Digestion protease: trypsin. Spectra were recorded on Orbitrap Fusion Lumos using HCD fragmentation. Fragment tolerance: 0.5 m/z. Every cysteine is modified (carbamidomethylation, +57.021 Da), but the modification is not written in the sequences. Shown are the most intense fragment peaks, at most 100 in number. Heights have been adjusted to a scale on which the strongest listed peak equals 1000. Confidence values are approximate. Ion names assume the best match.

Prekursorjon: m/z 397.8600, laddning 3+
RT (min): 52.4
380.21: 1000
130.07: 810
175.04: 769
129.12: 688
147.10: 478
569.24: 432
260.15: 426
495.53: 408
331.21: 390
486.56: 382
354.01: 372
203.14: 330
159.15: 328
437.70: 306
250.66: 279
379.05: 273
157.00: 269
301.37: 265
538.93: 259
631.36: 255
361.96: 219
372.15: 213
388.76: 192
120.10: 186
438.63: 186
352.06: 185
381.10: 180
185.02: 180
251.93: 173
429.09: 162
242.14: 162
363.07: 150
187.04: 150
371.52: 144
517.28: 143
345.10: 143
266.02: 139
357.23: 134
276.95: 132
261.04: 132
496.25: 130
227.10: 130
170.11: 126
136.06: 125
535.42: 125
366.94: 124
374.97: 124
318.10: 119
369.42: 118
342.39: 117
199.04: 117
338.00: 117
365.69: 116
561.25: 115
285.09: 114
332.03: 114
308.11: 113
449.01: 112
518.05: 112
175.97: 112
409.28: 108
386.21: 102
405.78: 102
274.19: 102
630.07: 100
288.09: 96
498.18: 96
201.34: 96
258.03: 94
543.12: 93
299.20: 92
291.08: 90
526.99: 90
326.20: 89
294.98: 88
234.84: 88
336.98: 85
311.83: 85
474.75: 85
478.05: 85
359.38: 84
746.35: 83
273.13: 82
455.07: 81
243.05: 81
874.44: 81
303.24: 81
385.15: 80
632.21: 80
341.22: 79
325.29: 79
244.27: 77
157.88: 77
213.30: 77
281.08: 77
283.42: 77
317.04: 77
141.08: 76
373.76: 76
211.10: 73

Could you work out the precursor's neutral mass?
In daltons, 1190.558, from (m/z − 1.00728) × 3.

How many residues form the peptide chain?
The peptide is 10 residues long.

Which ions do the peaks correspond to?
y(1)-H2O at 129.12 | y(1) at 147.10 | imm W at 159.15 | a(2) at 175.04 | b(2)-H2O at 185.02 | b(2) at 203.14 | y(2)-H2O at 242.14 | y(2) at 260.15 | b(5)++ at 281.08 | b(3) at 318.10 | y(3) at 331.21 | y(6)++ at 380.21 | y(7)++ at 437.70 | y(8)++ at 495.53 | y(4) at 517.28 | y(9)++ at 538.93 | b(5) at 561.25 | y(5) at 631.36 | y(5) 13C at 632.21 | y(7) at 874.44

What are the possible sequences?
  DSDDKNWALK (0.99)

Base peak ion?
Ion: y(6)++. m/z: 380.21. Corresponds to the last 6 residues (KNWALK), charge 2+.